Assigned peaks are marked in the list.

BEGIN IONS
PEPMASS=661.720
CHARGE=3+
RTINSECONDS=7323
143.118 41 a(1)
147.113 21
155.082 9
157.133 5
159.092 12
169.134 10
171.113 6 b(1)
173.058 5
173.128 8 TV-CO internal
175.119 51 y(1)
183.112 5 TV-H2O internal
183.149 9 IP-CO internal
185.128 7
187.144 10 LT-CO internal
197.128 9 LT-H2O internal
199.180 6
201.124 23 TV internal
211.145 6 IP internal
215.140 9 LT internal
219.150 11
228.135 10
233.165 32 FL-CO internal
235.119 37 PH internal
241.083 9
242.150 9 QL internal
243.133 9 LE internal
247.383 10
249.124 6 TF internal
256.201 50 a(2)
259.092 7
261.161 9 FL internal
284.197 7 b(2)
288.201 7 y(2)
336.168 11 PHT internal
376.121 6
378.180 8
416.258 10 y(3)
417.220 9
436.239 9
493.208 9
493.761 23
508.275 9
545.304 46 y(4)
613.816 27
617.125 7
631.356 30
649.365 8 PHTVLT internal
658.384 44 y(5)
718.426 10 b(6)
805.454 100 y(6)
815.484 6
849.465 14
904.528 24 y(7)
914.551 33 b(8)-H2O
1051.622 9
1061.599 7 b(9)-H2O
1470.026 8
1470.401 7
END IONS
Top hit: (+57.02)-LIPHTVLTFVFLEQLR, 0.85
PTMs: carbamidomethylation on the N-terminus
Chemical formula: C95H151N23O23
Theoretical neutral mass: 1982.1353 Da
Share of listed intensity explained: 68%
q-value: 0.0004
From protein: Mitochondrial dicarboxylate carrier (SLC25A10, Q9UBX3)
Position in protein: 263-278
Species: Homo sapiens
Measured neutral mass: 1982.138 Da

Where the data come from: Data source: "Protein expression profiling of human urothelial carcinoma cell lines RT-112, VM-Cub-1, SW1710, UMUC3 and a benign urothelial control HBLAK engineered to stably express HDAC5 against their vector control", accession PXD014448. Sampled organism(s): Homo sapiens. Conditions of this sample: strain: SW1710; material: cultured cells; genotype: empty vector control; health: urothelial carcinoma; medium: DMEM GlutaMAX with 10% fetal calf serum. Digestion was done with trypsin. Instrument used: Q Exactive. Fragmentation used: HCD.